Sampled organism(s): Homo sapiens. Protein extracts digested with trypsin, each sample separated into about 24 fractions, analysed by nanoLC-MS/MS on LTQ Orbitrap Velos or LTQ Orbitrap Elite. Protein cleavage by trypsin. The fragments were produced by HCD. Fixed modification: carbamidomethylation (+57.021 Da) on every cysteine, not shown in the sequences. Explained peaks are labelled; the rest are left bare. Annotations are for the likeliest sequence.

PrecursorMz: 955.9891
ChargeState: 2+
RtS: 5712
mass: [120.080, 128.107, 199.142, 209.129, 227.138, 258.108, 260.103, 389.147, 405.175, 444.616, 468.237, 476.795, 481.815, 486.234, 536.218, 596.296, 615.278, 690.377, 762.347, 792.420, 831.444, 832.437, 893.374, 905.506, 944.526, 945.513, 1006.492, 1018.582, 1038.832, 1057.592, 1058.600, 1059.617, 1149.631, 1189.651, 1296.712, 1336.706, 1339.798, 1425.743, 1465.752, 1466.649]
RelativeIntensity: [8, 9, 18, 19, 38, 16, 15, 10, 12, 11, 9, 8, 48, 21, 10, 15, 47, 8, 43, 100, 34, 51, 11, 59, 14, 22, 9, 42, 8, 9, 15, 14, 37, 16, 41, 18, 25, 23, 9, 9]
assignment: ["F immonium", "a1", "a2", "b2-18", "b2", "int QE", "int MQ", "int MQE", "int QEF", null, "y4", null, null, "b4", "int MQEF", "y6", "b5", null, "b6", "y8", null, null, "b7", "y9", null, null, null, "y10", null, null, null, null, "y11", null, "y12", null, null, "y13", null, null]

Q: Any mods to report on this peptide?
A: Yes, the peptide carries acetylation on the N-terminus.

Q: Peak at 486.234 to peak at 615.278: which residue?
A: Subtraction gives 129.044, which matches the residue mass of glutamate (E) (129.043).

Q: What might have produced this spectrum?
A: [+42.0106]-LAMQEFMILPVGASSFK
Reliability: very high, 99%

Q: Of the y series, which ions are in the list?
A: y4, y6, y8, y9, y10, y11, y12 and y13.

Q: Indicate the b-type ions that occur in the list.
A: b2, b4, b5, b6 and b7.